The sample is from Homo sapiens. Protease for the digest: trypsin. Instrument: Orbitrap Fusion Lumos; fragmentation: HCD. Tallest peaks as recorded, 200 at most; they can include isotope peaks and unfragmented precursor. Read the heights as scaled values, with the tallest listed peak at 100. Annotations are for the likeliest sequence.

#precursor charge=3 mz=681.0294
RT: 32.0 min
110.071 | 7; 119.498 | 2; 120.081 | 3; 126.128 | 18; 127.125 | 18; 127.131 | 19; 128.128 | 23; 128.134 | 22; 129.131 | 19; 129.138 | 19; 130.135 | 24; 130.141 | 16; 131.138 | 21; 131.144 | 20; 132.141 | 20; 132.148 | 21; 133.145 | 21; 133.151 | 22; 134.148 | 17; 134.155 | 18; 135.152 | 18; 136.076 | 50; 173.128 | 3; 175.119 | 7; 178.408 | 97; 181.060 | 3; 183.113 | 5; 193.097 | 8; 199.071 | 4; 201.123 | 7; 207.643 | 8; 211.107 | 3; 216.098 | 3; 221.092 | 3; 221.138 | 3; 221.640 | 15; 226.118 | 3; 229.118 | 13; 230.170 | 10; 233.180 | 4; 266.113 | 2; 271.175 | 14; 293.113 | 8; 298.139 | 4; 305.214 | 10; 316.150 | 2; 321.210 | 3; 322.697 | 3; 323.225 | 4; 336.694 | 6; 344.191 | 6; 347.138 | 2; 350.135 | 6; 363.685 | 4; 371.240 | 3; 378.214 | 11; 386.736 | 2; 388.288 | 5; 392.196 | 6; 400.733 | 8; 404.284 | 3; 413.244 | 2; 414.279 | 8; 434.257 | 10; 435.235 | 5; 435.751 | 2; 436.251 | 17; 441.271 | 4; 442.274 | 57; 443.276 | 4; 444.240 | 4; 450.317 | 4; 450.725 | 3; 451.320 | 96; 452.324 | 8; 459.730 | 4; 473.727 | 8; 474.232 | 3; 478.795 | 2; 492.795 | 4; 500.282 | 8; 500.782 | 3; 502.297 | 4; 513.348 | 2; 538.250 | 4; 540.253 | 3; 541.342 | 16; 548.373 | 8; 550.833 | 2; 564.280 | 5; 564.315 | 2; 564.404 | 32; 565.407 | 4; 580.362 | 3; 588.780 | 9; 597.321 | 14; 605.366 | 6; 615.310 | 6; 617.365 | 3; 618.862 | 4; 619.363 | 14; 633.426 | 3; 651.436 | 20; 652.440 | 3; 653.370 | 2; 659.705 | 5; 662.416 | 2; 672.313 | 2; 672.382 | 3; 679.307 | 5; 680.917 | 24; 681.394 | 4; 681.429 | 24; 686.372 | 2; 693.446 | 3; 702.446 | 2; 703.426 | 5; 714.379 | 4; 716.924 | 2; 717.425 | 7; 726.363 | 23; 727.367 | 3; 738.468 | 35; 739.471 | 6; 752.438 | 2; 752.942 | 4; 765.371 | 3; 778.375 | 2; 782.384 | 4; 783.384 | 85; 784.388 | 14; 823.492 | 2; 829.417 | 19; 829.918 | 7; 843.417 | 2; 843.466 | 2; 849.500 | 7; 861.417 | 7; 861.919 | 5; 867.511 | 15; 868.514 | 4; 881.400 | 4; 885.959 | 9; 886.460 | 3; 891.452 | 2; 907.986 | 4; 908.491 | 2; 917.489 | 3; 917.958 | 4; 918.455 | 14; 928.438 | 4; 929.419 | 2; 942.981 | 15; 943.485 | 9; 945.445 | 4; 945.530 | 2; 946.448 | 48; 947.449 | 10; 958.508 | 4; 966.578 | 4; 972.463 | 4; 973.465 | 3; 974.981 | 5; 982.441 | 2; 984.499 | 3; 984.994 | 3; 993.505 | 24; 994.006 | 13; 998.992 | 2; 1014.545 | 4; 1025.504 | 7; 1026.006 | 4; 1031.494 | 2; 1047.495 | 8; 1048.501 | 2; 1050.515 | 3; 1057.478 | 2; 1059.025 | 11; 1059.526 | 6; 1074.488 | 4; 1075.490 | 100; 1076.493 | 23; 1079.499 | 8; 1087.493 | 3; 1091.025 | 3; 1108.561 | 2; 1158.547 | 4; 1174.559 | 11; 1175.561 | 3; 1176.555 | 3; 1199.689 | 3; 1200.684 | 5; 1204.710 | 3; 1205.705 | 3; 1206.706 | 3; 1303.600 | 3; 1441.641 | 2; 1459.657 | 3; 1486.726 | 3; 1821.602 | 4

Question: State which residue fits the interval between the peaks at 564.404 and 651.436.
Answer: Taking the difference yields 87.032, in agreement with serine (S), residue mass 87.032.

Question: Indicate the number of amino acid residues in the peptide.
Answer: Residues: 12.

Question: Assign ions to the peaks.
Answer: 451.32 y1, 564.40 y2, 651.44 y3, 738.47 y4, 867.51 y5, 966.58 y6, 434.26 b1, 597.32 b2, 726.36 b3, 783.38 b4, 946.45 b5, 1075.49 b6, 1174.56 b7, 1303.60 b8, 633.43 y3-H2O, 849.50 y5-H2O, 765.37 b4-H2O, 928.44 b5-H2O, 1057.48 b6-H2O, 1459.66 b10-H2O, 918.46 a5, 1047.50 a6, 173.13 int(SL-CO), 183.11 int(SL-H2O), 193.10 int(GY-CO), 201.12 int(SL), 211.11 int(EV-H2O), 221.09 int(GY), 229.12 int(EV), 293.11 int(YE), 298.14 int(VES-H2O), 316.15 int(VES), 350.14 int(YEG), 136.08 Imm-Y, 305.21 whole tag, 126.13 tag reporter, 127.13 tag reporter, 127.13 tag reporter, 128.13 tag reporter, 128.13 tag reporter, 129.13 tag reporter, 129.14 tag reporter, 130.14 tag reporter, 130.14 tag reporter, 131.14 tag reporter, 131.14 tag reporter, 132.14 tag reporter, 132.15 tag reporter, 133.15 tag reporter, 133.15 tag reporter, 134.15 tag reporter, 134.16 tag reporter, 135.15 tag reporter, 452.32 y1 iso1, 565.41 y2 iso1, 652.44 y3 iso1, 727.37 b3 iso1, 739.47 y4 iso1, 784.39 b4 iso1, 868.51 y5 iso1, 947.45 b5 iso1, 1048.50 a6 iso1, 1076.49 b6 iso1, 1175.56 b7 iso1, 1176.56 b7 iso2

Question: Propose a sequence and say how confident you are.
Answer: [TMTpro]-EYEGYEVESSLK[TMTpro] (prob. 90%)

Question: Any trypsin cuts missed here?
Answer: None.

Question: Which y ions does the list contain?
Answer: y1, y2, y3, y4, y5 and y6.

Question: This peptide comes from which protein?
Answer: Melanoma inhibitory activity protein 2 (MIA2, Q96PC5), residues 710 to 721 (not unique: other genes encoding it, 1).

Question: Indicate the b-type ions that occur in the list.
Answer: b1, b2, b3, b4, b5, b6, b7 and b8.